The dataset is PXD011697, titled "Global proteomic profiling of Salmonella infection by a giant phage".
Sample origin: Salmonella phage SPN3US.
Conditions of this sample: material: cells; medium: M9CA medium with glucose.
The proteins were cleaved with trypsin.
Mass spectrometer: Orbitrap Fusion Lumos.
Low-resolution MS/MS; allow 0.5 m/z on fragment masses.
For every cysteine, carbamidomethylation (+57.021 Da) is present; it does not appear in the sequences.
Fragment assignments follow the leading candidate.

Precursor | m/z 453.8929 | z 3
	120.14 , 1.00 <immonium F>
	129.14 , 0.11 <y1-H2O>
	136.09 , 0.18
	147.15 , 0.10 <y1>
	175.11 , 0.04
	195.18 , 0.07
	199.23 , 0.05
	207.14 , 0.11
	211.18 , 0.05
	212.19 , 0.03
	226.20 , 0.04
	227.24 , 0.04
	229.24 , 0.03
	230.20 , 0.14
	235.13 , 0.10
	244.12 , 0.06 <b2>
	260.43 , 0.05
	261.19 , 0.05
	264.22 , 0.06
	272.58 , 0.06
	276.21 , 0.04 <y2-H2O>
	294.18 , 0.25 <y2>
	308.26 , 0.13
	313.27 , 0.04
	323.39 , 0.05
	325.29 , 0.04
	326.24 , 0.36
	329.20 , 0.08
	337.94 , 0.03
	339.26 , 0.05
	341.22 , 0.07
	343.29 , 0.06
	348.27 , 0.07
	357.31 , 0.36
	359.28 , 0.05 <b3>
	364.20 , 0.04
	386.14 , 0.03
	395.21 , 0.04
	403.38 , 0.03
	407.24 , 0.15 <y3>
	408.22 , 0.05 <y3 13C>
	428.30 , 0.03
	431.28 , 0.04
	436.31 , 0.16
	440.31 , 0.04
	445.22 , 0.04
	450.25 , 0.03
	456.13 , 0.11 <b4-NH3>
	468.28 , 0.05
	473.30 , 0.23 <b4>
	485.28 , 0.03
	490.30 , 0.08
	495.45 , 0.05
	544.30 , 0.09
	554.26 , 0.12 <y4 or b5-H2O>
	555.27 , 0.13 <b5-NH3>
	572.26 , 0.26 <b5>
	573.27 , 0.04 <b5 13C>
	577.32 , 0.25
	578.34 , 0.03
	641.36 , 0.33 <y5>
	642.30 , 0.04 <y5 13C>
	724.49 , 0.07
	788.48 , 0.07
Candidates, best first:
1) DKDNVFSFIM[+15.9949]K (almost certain)
Modifications: oxidation on M10 | Calculated monoisotopic mass: 1358.6540 Da | Mass error: +2.1 ppm | Cleavages seen: 8 of 10 | Measured neutral mass: 1358.657 Da | Residues whose order the peaks leave open: D1-K2, S7-F8